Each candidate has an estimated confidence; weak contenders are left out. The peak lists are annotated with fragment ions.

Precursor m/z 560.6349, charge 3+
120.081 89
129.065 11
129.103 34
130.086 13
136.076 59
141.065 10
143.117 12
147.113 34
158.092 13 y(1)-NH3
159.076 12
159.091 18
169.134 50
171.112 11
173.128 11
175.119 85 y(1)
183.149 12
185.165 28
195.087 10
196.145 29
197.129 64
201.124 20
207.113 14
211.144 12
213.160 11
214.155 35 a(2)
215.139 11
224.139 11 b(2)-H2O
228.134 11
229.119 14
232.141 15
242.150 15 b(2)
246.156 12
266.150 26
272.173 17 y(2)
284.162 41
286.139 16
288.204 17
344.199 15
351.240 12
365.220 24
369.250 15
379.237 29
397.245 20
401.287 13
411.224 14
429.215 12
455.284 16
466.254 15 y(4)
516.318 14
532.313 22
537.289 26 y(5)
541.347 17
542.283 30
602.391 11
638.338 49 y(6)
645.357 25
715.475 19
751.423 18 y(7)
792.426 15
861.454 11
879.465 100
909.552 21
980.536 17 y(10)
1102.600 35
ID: QLLDMVTGALTAGHPR (confident)
Mods: none
Formula: C72H122N22O22S
Monoisotopic mass: 1678.8825 Da
Error: +0.2 ppm
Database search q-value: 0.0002
Precursor neutral mass: 1678.883 Da
Stretches of unproven order: Q1-L2, L3-V6, T7-A9, G13-H14

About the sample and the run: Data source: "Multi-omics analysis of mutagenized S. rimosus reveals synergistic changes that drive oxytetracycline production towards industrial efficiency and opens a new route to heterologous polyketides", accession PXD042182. This one is from Streptomyces rimosus subsp. rimosus. Protease used: trypsin. The experiment used Q Exactive HF as its mass spectrometer. Processing: isotope clusters collapsed and converted to charge 1; other peaks left as measured.